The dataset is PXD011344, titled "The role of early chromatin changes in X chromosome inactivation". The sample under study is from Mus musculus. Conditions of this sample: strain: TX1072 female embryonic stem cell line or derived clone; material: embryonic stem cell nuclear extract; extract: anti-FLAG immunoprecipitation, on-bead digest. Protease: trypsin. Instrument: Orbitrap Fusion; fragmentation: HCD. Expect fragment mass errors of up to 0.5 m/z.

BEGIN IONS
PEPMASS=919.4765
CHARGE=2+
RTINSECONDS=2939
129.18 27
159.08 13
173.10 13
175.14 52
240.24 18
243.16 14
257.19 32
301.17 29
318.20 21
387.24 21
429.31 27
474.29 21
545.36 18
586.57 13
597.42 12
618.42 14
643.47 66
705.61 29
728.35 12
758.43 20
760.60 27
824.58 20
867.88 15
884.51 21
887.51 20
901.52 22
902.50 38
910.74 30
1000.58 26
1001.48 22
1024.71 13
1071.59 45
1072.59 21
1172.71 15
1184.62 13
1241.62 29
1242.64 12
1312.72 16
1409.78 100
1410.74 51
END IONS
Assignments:
  173.10 b2+
  175.14 y1+
  301.17 b3+
  387.24 y3+
  429.31 b4+
  474.29 y4+
  545.36 y5+
  597.42 b6+
  705.61 y14++
  758.43 y7+
  760.60 y15-H2O++
  824.58 y16-H2O++
  887.51 y8+
  910.74 precursor-H2O++
  1000.58 y9+
  1071.59 y10+
  1072.59 y10+ isotope
  1184.62 y11+
  1241.62 y12+
  1242.64 y12+ isotope
  1312.72 y13+
  1409.78 y14+
  1410.74 y14+ isotope
Leading candidate: TAQQPAGLALENVASPDR (prob. 99%)
Mods: none
Chemical formula: C77H128N24O28
Monoisotopic mass: 1836.9330 Da
Precursor mass error: +3.0 ppm
Backbone bonds with an ion: 14 of 17
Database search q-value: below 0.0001
Protein match: Junctional cadherin 5-associated protein (Jcad, Q5DTX6)
Measured neutral mass: 1836.938 Da
Order not shown by the fragments: T1-A2, N12-V13, P16-D17